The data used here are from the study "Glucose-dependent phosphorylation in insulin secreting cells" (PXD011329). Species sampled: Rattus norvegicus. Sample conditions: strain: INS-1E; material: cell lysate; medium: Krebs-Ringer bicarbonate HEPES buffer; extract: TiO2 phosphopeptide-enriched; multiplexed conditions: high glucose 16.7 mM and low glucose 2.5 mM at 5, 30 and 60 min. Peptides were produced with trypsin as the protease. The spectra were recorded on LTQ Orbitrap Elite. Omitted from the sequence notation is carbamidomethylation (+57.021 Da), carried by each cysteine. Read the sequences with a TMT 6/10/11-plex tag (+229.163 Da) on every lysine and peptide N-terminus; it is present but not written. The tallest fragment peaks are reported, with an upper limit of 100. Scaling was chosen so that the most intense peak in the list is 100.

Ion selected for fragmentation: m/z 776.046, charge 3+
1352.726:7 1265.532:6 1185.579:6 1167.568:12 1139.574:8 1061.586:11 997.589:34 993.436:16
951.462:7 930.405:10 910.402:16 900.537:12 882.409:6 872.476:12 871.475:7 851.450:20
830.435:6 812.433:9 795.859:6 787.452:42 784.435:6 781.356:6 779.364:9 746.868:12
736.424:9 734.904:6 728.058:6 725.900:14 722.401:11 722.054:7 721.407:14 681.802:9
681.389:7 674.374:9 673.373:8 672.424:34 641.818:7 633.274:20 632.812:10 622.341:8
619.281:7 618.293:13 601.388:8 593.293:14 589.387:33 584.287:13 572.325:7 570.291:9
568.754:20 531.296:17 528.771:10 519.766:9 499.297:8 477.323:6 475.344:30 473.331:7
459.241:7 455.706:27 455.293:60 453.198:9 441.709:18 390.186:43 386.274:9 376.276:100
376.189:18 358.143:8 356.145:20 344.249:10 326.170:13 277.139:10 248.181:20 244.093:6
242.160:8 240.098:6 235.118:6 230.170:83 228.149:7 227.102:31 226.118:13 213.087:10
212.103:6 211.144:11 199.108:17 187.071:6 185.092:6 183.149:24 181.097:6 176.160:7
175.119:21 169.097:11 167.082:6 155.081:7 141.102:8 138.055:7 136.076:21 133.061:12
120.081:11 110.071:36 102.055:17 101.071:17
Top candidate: RS[Phospho]PEMPEEPLDM[Oxidation]NVK (very strong)
Monoisotopic mass: 2325.1152 Da
Intensity explained: 56%
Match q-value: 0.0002
From protein: Jade family PHD finger 3 (Jade3, A0A8I5ZTH1)
Residues: 604-618
Taxon: Rattus norvegicus
Residues whose order the peaks leave open: P3-E4, P6-E7
Fragment annotation:
ion	m/z
y1	376.276
intact tag	230.170
b2-H3PO4	455.293
b4 2+	390.186
y5-CH4SO	787.452
y4-CH4SO	672.424
y7-CH4SO	997.589
y3	589.387
y2	475.344
b5 2+	455.706
int(PEE)	356.145
y5	851.450
b8 2+	633.274
b7 2+	568.754
y7 2+	531.296
Imm-E	102.055
b5	910.402
int(PLD)	326.170
b8-H3PO4 2+	584.287
b11-H3PO4 2+	746.868
y6-CH4SO	900.537
b8-H3PO4	1167.568
y7	1061.586
b2 2+	277.139
b9-H3PO4 2+	632.812
b4	779.364
y4	736.424
b1	386.274
int(PEEP)	453.198
b7-H3PO4 2+	519.766
b9 2+	681.802
b5-H3PO4	812.433
int(PEM)	358.143
y7-CH4SO 2+	499.297
b4-H3PO4	681.389
y10-CH4SO	1352.726
b2-H3PO4 2+	228.149
b11 2+	795.859
b8	1265.532
a5	882.409